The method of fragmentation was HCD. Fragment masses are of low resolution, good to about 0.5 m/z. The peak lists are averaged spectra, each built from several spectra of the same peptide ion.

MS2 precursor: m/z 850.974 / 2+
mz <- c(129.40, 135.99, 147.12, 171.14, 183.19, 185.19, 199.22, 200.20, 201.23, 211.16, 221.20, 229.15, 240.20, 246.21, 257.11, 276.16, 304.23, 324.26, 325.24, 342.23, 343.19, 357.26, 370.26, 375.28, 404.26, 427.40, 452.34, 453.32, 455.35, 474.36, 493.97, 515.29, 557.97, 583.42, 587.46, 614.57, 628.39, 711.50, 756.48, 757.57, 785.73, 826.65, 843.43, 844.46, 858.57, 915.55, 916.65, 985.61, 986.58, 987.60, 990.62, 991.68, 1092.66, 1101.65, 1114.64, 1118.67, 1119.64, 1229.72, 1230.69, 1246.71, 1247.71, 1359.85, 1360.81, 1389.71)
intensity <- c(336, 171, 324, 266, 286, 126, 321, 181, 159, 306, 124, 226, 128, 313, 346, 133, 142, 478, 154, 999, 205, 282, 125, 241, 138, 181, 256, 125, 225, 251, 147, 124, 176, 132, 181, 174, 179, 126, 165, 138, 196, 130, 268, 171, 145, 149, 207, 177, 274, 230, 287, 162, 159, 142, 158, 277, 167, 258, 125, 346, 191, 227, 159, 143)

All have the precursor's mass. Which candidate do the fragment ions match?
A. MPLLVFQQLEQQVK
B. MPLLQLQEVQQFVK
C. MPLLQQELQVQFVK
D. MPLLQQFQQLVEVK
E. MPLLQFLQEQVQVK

Pick D, MPLLQQFQQLVEVK.

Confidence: 99%
Explained peaks: 147.12: y1; 211.16: b2-H2O; 229.15: b2; 246.21: y2; 324.26: b3-H2O; 342.23: b3; 357.26: y3-H2O; 375.28: y3; 427.40: a4; 455.35: b4; 474.36: y4; 583.42: b5; 587.46: y5; 711.50: b6; 785.73: y13 2+; 843.43: y7; 844.46: y7 isotope; 858.57: b7; 986.58: b8; 990.62: y8; 991.68: y8 isotope; 1101.65: y9-NH3; 1114.64: b9; 1118.67: y9; 1119.64: y9 isotope; 1229.72: y10-NH3; 1230.69: y10-NH3 isotope; 1246.71: y10; 1247.71: y10 isotope; 1359.85: y11; 1360.81: y11 isotope